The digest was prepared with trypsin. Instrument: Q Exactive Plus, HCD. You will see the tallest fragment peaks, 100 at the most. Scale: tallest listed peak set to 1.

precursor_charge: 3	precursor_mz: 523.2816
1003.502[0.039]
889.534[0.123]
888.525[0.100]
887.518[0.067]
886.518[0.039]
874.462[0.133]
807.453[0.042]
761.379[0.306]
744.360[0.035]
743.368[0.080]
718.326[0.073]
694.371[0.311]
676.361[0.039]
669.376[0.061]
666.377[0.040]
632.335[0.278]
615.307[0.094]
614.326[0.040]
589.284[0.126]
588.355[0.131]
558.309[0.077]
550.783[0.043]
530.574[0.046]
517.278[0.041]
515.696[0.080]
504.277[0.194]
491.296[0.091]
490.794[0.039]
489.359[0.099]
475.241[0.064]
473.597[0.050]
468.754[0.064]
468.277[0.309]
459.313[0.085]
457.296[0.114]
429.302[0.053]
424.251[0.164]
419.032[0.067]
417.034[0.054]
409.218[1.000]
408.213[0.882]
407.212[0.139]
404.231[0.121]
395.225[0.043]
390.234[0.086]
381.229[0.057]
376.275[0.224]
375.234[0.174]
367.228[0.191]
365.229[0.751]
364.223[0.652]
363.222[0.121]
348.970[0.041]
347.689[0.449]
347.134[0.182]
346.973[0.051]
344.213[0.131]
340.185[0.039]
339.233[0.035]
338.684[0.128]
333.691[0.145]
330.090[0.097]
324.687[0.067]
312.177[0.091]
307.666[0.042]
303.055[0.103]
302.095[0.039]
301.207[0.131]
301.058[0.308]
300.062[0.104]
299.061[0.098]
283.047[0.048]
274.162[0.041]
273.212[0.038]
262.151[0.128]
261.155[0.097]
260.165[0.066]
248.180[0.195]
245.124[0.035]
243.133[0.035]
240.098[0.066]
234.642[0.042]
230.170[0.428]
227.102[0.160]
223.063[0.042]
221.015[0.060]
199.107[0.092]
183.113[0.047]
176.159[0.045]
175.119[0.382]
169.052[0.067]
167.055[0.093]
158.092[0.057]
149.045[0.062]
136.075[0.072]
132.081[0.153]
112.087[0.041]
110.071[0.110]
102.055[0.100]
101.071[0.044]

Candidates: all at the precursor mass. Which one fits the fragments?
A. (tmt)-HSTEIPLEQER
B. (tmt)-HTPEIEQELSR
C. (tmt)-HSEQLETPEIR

Choice B, (tmt)-HTPEIEQELSR. b and y ions that find a matching peak: 2 for A, 17 for B and 2 for C.

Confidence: near certain
Ions assigned: 175.119 -> y1; 262.151 -> y2; 375.234 -> y3; 504.277 -> y4; 632.335 -> y5; 761.379 -> y6; 874.462 -> y7; 1003.502 -> y8; 550.783 -> y9^2; 367.228 -> b1; 468.277 -> b2; 234.642 -> b2^2; 694.371 -> b4; 347.689 -> b4^2; 807.453 -> b5; 404.231 -> b5^2; 468.754 -> b6^2; 158.092 -> y1-17; 245.124 -> y2-17; 614.326 -> y5-18; 615.307 -> y5-17; 307.666 -> y5-18^2; 743.368 -> y6-18; 274.162 -> b3-18^2; 676.361 -> b4-18; 338.684 -> b4-18^2; 395.225 -> b5-18^2; 339.233 -> a1; 666.377 -> a4; 517.278 -> prec-18^3; 340.185 -> internal-PEI; 101.071 -> immonium Q; 102.055 -> immonium E; 110.071 -> immonium H; 112.087 -> immonium R-17; 230.170 -> whole tag